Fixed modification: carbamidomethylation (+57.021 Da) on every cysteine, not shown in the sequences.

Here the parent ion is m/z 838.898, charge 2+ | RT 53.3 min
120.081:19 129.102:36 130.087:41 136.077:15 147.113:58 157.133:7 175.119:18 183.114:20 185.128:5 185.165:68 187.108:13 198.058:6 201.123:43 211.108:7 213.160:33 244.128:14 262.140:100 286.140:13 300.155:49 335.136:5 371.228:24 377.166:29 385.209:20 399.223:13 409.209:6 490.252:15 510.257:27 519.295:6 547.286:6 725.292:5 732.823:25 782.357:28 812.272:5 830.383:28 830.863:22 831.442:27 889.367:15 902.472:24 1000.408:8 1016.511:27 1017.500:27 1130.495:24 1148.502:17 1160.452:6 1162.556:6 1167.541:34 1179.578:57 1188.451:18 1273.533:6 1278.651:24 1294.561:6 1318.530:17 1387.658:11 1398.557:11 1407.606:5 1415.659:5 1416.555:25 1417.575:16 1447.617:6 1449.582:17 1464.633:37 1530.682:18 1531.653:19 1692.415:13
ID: IVGNYLQGNADTFDK plus a sodium ion in place of a proton (+21.982 Da), site not determined (probable, 90%)
Species: Drosophila melanogaster
Annotation:
  262.14 y2
  185.17 a2
  147.11 y1
  130.09 y1-NH3
  1464.63 y13
  129.10 y1-H2O
  1167.54 b11
  213.16 b2
  830.38 prec-NH3^2+
  782.36 y14^2+
  510.26 y4
  732.82 y13^2+
  120.08 imm. F
  1530.68 b14
  889.37 y8
  136.08 imm. Y
  244.13 y2-H2O
  1387.66 a13
  1000.41 y9-NH3
  409.21 y3
  1447.62 y13-NH3
  547.29 b5
  519.30 a5
  335.14 int(GNY)
  1415.66 b13
  1407.61 y12

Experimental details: Source species: Drosophila melanogaster. Sample details: material: flight muscle. Digestion of the proteins employed trypsin. Instrument: Q Exactive HF, HCD.